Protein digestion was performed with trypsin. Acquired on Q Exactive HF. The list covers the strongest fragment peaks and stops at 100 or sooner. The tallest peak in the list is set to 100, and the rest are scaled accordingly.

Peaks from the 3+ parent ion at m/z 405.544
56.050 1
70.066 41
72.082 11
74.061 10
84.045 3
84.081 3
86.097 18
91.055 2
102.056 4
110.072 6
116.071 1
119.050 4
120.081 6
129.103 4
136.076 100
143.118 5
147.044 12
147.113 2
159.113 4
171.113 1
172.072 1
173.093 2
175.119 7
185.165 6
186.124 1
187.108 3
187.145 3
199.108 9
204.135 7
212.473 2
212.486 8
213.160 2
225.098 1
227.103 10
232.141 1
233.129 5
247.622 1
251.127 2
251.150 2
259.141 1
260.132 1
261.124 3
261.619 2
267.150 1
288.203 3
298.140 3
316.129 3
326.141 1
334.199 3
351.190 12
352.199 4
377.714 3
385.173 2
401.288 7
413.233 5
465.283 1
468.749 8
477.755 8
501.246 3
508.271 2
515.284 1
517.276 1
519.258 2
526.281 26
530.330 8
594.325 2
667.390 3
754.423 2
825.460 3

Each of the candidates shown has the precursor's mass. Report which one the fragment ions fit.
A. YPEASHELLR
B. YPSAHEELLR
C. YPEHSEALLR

Result: A, YPEASHELLR.

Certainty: very strong, 99%
Peak assignments: imm(P) 70.07 | imm(E-H2O) 84.05 | imm(L/I) 86.10 | imm(E) 102.06 | imm(H) 110.07 | imm(Y) 136.08 | y1 175.12 | int(PE-CO) 199.11 | int(SH) 225.10 | int(PE) 227.10 | a2 233.13 | b2 261.12 | y2 288.20 | int(PEA) 298.14 | y5²⁺ 334.20 | y9³⁺ 351.19 | y6²⁺ 377.71 | int(PEAS) 385.17 | y3 401.29 | y7²⁺ 413.23 | y8-H2O²⁺ 468.75 | y8²⁺ 477.76 | y9-H2O²⁺ 517.28 | y9²⁺ 526.28 | y4 530.33 | y5 667.39 | y6 754.42 | y7 825.46